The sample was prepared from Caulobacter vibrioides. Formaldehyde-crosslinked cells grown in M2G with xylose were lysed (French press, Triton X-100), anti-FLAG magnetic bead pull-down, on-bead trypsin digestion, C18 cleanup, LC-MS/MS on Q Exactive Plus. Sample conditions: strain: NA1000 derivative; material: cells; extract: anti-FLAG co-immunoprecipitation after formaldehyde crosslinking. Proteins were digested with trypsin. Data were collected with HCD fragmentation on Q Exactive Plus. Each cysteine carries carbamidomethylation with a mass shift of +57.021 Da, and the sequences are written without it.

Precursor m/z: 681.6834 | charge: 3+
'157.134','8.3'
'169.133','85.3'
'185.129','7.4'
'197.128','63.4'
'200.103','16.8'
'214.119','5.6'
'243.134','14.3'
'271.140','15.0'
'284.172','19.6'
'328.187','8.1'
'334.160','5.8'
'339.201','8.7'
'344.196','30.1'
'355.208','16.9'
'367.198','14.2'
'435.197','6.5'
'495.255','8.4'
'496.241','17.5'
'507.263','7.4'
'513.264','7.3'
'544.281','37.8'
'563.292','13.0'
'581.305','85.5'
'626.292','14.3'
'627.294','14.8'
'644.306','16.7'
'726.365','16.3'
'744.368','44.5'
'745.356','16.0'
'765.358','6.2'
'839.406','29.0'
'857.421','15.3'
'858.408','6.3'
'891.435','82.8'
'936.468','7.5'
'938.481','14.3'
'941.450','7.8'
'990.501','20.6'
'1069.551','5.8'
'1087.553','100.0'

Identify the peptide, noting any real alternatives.
QAALEMVGGVPVFYPEAHK
Conf.: confident, 99%
Other possibilities: -

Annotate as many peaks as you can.
int. AL-CO: 157.13
int. VP-CO: 169.13
int. AL: 185.13
int. VP: 197.13
b2: 200.10
int. VGG: 214.12
int. LE: 243.13
b3: 271.14
y2: 284.17
int. PVF: 344.20
y3: 355.21
b4-NH3: 367.20
int. PEAH: 435.20
b5-H2O: 495.26
b5-NH3: 496.24
int. PVFY: 507.26
b5: 513.26
y9++: 544.28
y5-H2O: 563.29
y5: 581.31
b6-H2O: 626.29
b6: 644.31
y6: 744.37
b9-H2O: 839.41
b9: 857.42
y7: 891.44
b10-H2O: 938.48
y8: 990.50
y9-H2O: 1069.55
y9: 1087.55

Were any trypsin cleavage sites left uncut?
No missed sites.

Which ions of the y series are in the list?
y2, y3, y5, y6, y7, y8 and y9.